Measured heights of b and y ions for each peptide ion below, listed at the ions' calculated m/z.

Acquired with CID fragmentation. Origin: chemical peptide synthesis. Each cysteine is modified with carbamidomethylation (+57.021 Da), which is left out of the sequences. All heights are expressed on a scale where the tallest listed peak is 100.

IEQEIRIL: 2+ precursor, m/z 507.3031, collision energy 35
243.134   40 [b2]
245.186   19 [y2]
257.689   5 [y4²⁺]
371.193   16 [b3]
385.214   32 [b6²⁺]
386.240   50 [y6²⁺]
401.287   41 [y3]
441.756   50 [b7²⁺]
450.761   10 [y7²⁺]
500.235   10 [b4]
514.371   24 [y4]
613.319   16 [b5]
643.414   37 [y5]
769.420   45 [b6]
771.472   100 [y6]
882.504   15 [b7]
900.515   6 [y7]

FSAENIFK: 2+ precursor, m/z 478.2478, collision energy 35
147.113   3 [y1]
235.108   34 [b2]
294.181   11 [y2]
361.198   3 [y6²⁺]
404.714   2 [y7²⁺]
407.265   3 [y3]
435.187   3 [b4]
521.308   9 [y4]
650.351   17 [y5]
662.314   4 [b6]
721.388   100 [y6]
808.420   28 [y7]
809.383   16 [b7]

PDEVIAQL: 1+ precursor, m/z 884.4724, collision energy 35
342.130   12 [b3]
441.198   26 [b4]
444.282   5 [y4]
543.350   2 [y5]
554.282   42 [b5]
625.319   53 [b6]
672.393   2 [y6]
753.378   100 [b7]

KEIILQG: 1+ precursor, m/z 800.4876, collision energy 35
258.145   12 [b2]
317.182   3 [y3]
371.229   28 [b3]
430.266   3 [y4]
484.313   50 [b4]
543.350   5 [y5]
597.397   100 [b5]
672.393   2 [y6]
725.456   84 [b6]

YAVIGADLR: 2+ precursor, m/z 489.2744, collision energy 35
175.119   1 [y1]
235.108   43 [b2]
288.203   16 [y2]
334.176   44 [b3]
372.224   11 [y7²⁺]
403.230   7 [y3]
447.260   43 [b4]
474.267   12 [y4]
504.282   6 [b5]
531.289   100 [y5]
575.319   5 [b6]
644.373   76 [y6]
690.346   11 [b7]
743.441   47 [y7]
803.430   1 [b8]
814.478   3 [y8]

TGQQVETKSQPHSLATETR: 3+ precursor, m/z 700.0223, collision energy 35
276.167   49 [y2]
287.135   11 [b3]
345.693   1 [y6²⁺]
389.209   2 [y7²⁺]
405.209   5 [y3]
415.194   16 [b4]
457.738   10 [y8²⁺]
480.243   5 [b9²⁺]
506.257   53 [y4]
514.262   19 [b5]
544.273   5 [b10²⁺]
570.294   6 [y10²⁺]
577.294   29 [y5]
592.799   8 [b11²⁺]
613.810   19 [y11²⁺]
643.305   15 [b6]
661.328   28 [b12²⁺]
677.857   18 [y12²⁺]
690.378   91 [y6]
704.844   1 [b13²⁺]
728.381   41 [y13²⁺]
744.352   7 [b7]
761.386   13 [b14²⁺]
777.410   64 [y7]
792.902   100 [y14²⁺]
796.905   9 [b15²⁺]
842.437   92 [y15²⁺]
847.429   4 [b16²⁺]
872.447   9 [b8]
906.466   45 [y16²⁺]
911.950   83 [b17²⁺]
914.469   11 [y8]
959.479   8 [b9]
962.474   8 [b18²⁺]
999.006   2 [y18²⁺]
1011.522   48 [y9]
1087.538   28 [b10]
1139.580   3 [y10]
1226.612   6 [y11]
1321.650   2 [b12]
1408.682   2 [b13]

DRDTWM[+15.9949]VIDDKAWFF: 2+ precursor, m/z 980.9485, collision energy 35
313.155   4 [y2]
387.162   8 [b3]
488.210   8 [b4]
499.234   4 [y3]
674.289   21 [b5]
696.317   4 [b11²⁺]
698.366   21 [y5]
731.835   29 [b12²⁺]
787.871   2 [y12²⁺]
813.393   40 [y6]
821.325   31 [b6]
824.875   48 [b13²⁺]
845.385   4 [y13²⁺]
898.409   38 [b14²⁺]
920.393   52 [b7]
923.435   58 [y14²⁺]
928.420   21 [y7]
1033.477   100 [b8]
1041.504   12 [y8]
1140.572   4 [y9]
1148.504   65 [b9]
1263.531   42 [b10]
1287.608   2 [y10]
1391.626   15 [b11]
1462.663   12 [b12]
1574.735   4 [y12]

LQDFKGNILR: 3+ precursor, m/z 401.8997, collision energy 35
175.119   25 [y1]
201.147   12 [y3²⁺]
242.150   22 [b2]
258.169   2 [y4²⁺]
288.203   43 [y2]
316.674   5 [b5²⁺]
345.184   13 [b6²⁺]
350.727   33 [y6²⁺]
357.177   20 [b3]
424.261   18 [y7²⁺]
458.748   100 [b8²⁺]
481.775   48 [y8²⁺]
504.245   15 [b4]
515.330   5 [y4]
545.804   27 [y9²⁺]
572.352   4 [y5]
632.340   1 [b5]
689.362   3 [b6]
700.446   2 [y6]
803.405   1 [b7]